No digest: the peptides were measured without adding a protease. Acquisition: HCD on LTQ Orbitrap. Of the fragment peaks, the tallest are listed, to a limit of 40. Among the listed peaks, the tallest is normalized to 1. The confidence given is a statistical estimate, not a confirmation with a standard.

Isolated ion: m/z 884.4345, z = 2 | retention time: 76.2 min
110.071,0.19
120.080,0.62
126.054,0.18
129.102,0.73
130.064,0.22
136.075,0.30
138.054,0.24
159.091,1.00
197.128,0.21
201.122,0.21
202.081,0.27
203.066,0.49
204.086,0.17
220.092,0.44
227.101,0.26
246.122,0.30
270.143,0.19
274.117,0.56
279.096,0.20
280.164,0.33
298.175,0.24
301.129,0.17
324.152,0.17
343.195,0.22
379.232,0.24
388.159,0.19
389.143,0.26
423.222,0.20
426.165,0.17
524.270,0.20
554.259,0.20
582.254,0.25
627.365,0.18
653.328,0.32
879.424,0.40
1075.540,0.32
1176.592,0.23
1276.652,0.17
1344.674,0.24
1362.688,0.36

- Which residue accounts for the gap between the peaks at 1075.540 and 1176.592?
  The observed gap, 101.052, agrees with the residue mass of threonine (T), 101.048.

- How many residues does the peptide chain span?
  Residue count: 15.

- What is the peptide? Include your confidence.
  {"VKDYFPEPVTVSWNS": "99%"}

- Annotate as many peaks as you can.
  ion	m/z
immonium W	159.09
immonium F	120.08
SW internal	274.12
y(2)-NH3	203.07
y(2)	220.09
b(7)	879.42
b(12)	1362.69
PVT-H2O internal	280.16
b(9)	1075.54
b(5)	653.33
SW-CO internal	246.12
immonium Y	136.08
y(2)-H2O	202.08
PE internal	227.10
y(3)-NH3	389.14
PVT internal	298.18
b(12)-H2O	1344.67
b(10)	1176.59
b(3)	343.20
PV internal	197.13
VT internal	201.12
KDYF internal	554.26
PEPVT internal	524.27
PEPV internal	423.22
DY internal	279.10
y(3)-H2O	388.16
WN internal	301.13
DYF internal	426.17
PEP internal	324.15